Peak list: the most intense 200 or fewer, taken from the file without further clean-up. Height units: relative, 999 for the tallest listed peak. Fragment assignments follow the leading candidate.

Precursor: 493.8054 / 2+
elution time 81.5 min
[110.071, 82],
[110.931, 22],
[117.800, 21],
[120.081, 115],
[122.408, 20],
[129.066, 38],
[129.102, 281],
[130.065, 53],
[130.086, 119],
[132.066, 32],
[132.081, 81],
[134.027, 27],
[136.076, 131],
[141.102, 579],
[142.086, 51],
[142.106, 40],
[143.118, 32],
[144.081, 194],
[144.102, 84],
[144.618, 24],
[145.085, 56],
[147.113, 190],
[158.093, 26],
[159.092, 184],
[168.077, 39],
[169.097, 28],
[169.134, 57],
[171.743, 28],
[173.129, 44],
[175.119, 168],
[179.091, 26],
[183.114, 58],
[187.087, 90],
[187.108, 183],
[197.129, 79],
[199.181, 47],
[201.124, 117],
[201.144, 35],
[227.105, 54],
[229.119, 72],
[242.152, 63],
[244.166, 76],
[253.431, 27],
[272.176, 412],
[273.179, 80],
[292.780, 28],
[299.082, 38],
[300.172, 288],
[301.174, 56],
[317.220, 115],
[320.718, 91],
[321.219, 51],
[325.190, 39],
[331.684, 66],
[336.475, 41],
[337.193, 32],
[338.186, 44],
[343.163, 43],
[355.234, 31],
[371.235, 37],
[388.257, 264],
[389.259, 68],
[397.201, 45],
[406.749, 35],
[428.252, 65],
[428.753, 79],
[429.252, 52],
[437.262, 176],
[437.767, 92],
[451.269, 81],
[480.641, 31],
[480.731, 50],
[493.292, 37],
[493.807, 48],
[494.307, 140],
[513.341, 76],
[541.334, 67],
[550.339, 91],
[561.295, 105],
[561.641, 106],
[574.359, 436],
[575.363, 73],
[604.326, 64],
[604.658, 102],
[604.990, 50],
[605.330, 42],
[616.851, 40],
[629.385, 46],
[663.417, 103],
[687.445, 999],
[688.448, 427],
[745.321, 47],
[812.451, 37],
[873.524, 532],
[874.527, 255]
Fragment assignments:
y1: 147.113
y3: 317.220
y4: 388.257
y5: 574.359
y6: 687.445
y7: 873.524
y7^2: 437.262
b2: 300.172
y1-18: 129.102
y1-17: 130.086
y4-17: 371.235
y7-17^2: 428.753
a2: 272.176
precursor^2: 493.807
internal-AG: 129.066
internal-AGL: 242.152
internal-LK[+58.0055]AG: 428.252
imm. W: 159.092
a2 isotope: 273.179
b2 isotope: 301.174
y4 isotope: 389.259
y7-17^2 isotope: 429.252
y7^2 isotope: 437.767
y5 isotope: 575.363
y6 isotope: 688.448
y7 isotope: 874.527
What it could be:
1. IWLK[+58.0055]AGLK | leaning

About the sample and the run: organism=Homo sapiens. Recorded for this sample: material: immortalized podocytes, streptavidin pulldown; treatment: BioID bait Cdc42; genotype: wild type. The proteins were cleaved with trypsin. Spectra were acquired on Orbitrap Fusion.